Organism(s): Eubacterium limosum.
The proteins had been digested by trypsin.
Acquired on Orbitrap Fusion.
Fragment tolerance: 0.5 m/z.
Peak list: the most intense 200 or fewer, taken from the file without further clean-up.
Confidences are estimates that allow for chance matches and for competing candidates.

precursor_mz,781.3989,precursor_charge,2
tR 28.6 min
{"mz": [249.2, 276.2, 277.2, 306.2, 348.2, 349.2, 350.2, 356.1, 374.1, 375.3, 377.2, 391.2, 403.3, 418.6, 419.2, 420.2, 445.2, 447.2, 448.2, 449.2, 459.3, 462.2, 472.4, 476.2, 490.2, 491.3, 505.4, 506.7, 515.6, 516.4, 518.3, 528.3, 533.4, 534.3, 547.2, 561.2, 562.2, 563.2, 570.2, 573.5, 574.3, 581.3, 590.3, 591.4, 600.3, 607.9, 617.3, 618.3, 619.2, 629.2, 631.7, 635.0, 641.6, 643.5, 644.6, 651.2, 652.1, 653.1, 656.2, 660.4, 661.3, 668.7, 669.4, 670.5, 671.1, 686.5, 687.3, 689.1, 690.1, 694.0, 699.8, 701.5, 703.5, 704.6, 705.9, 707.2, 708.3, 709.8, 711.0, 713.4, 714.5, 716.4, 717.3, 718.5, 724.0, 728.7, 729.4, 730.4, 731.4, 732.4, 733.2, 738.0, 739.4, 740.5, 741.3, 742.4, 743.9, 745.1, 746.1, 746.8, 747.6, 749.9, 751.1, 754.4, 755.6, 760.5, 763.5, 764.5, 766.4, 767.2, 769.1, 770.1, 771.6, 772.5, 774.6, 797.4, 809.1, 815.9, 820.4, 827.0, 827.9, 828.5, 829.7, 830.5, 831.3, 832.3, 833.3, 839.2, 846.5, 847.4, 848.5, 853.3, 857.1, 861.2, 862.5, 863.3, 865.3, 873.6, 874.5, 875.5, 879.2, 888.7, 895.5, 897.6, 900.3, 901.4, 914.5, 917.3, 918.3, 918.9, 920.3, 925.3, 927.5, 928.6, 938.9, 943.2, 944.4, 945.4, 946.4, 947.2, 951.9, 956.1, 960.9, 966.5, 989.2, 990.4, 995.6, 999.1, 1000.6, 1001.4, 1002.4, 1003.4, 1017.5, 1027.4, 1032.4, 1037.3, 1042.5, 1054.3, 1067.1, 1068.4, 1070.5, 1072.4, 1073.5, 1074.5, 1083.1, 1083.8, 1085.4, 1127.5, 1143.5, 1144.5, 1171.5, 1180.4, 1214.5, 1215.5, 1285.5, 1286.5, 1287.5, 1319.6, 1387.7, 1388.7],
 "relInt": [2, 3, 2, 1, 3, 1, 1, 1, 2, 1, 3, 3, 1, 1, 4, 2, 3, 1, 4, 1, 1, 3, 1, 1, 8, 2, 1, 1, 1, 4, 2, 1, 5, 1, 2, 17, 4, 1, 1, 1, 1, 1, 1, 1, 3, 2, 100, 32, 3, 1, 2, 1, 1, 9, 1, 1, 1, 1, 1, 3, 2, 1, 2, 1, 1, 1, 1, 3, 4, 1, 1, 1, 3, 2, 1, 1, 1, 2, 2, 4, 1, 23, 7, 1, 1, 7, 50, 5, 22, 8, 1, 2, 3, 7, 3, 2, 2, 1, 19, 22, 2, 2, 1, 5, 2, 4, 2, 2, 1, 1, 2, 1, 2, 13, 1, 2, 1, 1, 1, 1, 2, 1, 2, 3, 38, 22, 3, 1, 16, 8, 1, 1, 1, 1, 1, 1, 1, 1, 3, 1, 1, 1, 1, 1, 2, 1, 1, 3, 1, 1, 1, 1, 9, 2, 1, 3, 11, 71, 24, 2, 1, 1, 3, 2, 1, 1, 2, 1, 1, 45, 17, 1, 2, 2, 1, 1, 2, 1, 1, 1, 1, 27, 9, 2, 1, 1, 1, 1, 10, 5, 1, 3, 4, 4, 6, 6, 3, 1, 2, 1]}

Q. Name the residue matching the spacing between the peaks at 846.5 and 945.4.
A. With a residue mass of 99.1, valine (V) matches the gap of 98.9.

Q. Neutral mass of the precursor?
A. 1560.783 Da, i.e. (m/z − 1.00728) × 2.

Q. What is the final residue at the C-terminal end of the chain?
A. It is arginine (R).

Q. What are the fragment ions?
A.
276.2,y2+ +TR
617.3,y5+ +PED
716.4,y6+ +V
831.3,y7+ +D
944.4,y8+ +L
1001.4,y9+ +G
1072.4,y10+ +A
1143.5,y11+ +A
1214.5,y12+ +A
1285.5,y13+ +A
643.5,y13++
348.2,b3+ +YIA
419.2,b4+ +A
490.2,b5+ +A
561.2,b6+ +A
731.4,b8+ +GL
846.5,b9+ +D
945.4,b10+ +V
1042.5,b11+ +P
1286.5,b13+ +ED
1387.7,b14+ +T
713.4,b8-H2O+
927.5,b10-H2O+
462.2,a5+
772.5,precursor-H2O++
491.3,b5+ iso1
562.2,b6+ iso1
714.5,b8-H2O+ iso1
717.3,y6+ iso1
732.4,b8+ iso1
832.3,y7+ iso1
847.4,b9+ iso1
928.6,b10-H2O+ iso1
946.4,b10+ iso1
1002.4,y9+ iso1
1073.5,y10+ iso1
1144.5,y11+ iso1
1215.5,y12+ iso1
1287.5,b13+ iso1
1388.7,b14+ iso1

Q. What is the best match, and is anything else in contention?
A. YIAAAAGLDVPEDTR (0.99)